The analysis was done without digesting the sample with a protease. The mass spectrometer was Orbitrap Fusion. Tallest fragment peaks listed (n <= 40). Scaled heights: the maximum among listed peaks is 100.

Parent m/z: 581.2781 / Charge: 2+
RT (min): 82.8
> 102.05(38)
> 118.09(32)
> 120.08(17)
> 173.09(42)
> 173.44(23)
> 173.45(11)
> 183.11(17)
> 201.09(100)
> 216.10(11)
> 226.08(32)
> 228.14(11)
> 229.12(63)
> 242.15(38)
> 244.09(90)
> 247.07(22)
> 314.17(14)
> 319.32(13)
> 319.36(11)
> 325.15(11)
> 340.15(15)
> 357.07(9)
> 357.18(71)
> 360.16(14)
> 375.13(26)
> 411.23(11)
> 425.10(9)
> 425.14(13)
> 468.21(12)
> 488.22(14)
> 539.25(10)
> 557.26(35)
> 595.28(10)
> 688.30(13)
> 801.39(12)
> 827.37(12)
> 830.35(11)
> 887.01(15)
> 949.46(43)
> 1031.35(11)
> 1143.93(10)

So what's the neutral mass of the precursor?
1160.542 Da, calculated as (m/z − 1.00728) × 2.

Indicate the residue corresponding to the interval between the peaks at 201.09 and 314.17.
Difference 113.08, in line with leucine or isoleucine (L/I) (residue mass 113.08).

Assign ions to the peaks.
118.09 y1 +V, 201.09 b2 +AE, 314.17 b3 +L, 557.26 b5 +QD, 688.30 b6 +M, 801.39 b7 +I, 229.12 y2-18, 539.25 b5-18, 173.09 a2, 357.18 internal LQD, 360.16 internal DMI, 375.13 internal QDM, 488.22 internal LQDM, 102.05 Imm-E

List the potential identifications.
AELQDMINEV
Confidence in the match: 99%
Could also be: none

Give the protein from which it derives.
Calmodulin-1 (CALM1, P0DP23), residues 47 to 56.

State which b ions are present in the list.
b2, b3, b5, b6 and b7.